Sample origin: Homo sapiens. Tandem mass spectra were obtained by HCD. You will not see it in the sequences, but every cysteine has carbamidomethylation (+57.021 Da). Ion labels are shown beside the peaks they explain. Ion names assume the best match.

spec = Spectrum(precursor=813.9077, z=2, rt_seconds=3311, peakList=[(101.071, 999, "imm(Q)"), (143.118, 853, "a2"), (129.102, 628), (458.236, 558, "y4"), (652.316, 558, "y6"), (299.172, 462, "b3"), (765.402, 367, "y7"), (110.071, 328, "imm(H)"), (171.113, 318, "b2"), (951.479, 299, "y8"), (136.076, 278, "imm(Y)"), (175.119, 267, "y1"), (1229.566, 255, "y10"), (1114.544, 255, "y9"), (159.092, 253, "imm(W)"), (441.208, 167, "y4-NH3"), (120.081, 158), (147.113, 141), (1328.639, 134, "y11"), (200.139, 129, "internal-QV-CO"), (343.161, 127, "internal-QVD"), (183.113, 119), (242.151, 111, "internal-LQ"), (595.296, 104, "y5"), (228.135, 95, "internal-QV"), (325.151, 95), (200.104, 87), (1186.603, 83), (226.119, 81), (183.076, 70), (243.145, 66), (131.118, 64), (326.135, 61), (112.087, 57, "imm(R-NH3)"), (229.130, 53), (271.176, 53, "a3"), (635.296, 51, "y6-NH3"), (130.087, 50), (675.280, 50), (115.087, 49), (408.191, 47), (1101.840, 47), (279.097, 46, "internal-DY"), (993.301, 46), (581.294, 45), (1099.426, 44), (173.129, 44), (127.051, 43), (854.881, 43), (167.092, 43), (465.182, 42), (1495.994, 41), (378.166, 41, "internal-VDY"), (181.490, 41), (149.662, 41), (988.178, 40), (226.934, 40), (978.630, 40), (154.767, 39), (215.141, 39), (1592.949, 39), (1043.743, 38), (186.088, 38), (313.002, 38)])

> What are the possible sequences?
GLQVDYWLGHPGER - 0.99